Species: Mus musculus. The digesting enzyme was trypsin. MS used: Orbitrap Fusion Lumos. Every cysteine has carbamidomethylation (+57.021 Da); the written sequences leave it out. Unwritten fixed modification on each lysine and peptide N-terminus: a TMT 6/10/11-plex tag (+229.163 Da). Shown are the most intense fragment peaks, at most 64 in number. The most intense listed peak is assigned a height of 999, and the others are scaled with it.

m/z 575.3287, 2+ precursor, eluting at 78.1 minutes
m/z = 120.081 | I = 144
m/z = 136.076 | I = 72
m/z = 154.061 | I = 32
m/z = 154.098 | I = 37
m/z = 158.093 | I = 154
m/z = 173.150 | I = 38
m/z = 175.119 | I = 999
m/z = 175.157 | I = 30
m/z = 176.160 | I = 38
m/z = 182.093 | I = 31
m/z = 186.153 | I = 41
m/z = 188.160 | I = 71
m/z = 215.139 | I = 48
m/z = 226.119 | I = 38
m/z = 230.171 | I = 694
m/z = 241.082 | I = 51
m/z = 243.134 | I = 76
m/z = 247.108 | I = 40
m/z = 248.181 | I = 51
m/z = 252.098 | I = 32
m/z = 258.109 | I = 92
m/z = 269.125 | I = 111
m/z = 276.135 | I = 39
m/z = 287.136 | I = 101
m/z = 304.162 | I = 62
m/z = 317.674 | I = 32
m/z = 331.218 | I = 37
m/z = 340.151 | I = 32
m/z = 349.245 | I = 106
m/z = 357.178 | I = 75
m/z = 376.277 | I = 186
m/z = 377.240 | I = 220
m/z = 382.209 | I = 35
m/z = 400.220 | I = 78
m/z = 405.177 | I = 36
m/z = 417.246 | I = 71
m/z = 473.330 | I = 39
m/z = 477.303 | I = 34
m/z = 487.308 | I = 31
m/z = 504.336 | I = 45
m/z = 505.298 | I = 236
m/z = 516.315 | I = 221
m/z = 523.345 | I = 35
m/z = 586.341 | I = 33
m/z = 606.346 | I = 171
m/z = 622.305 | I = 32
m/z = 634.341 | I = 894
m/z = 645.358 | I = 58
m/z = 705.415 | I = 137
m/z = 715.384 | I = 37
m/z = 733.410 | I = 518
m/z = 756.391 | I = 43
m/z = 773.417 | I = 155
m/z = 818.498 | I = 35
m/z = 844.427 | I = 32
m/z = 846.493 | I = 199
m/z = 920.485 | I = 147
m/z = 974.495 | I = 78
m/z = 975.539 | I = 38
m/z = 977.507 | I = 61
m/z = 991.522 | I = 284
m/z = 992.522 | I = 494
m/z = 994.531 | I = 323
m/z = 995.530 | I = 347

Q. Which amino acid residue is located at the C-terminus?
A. Residue: arginine (R).

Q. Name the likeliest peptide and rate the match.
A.
1) FQEVLER [near certain, 99%]

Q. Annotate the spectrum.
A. 120.081 -> immonium F, 158.093 -> y1-NH3, 175.119 -> y1, 215.139 -> int LE-CO, 230.171 -> intact tag, 243.134 -> int LE, 258.109 -> int QE, 287.136 -> y2-NH3, 304.162 -> y2, 349.245 -> a1, 357.178 -> int QEV, 377.240 -> b1, 400.220 -> y3-NH3, 417.246 -> y3, 477.303 -> a2, 505.298 -> b2, 516.315 -> y4, 606.346 -> a3, 634.341 -> b3, 645.358 -> y5, 705.415 -> a4, 733.410 -> b4, 756.391 -> y6-NH3, 773.417 -> y6, 818.498 -> a5, 846.493 -> b5, 975.539 -> b6

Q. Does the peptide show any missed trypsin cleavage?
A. Zero.

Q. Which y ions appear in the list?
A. y1, y2, y3, y4, y5 and y6.

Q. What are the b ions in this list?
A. b1, b2, b3, b4, b5 and b6.